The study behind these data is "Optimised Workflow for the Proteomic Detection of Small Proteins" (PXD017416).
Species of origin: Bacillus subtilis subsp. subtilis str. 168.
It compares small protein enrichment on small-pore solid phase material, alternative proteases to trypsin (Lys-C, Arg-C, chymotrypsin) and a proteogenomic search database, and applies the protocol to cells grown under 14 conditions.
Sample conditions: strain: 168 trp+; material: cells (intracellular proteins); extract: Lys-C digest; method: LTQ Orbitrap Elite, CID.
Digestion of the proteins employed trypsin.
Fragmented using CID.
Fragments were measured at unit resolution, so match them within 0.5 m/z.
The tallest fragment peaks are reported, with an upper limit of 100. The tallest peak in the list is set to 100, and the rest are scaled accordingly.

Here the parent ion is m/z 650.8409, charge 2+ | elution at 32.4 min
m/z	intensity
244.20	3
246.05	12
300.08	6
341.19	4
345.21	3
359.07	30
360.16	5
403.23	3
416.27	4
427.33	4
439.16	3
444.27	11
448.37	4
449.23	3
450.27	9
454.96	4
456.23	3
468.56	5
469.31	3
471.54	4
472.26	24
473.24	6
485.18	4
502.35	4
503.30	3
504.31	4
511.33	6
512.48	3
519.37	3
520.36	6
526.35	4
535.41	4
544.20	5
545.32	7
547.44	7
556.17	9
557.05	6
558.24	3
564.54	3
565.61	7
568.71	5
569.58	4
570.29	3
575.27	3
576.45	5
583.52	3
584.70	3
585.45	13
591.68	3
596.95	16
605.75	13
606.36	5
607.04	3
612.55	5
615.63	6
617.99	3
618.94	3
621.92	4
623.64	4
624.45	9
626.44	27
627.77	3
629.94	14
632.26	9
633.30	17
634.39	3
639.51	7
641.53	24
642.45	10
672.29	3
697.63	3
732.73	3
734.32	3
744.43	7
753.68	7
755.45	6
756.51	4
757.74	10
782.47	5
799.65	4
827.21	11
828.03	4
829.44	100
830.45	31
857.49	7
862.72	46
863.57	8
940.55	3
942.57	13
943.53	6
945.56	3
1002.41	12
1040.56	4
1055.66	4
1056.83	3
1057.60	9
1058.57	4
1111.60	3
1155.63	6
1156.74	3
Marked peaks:
mz,ion
244.20,y2
829.44,y7
942.57,y8
1055.66,y9
585.45,y10^2
246.05,b2
359.07,b3
472.26,b4
1057.60,b9
341.19,b3-H2O
1040.56,b9-NH3
444.27,a4
360.16,b3 iso1
473.24,b4 iso1
943.53,y8 iso1
1056.83,y9 iso1
1058.57,b9 iso1
Best hit: MNIIPTC[+57.0215]QVPK
Estimated confidence: secure, 99%
Modifications: carbamidomethylation on C7
Error: -0.5 ppm
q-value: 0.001
Order not fixed by the main ion series: P5-V9, P10-K11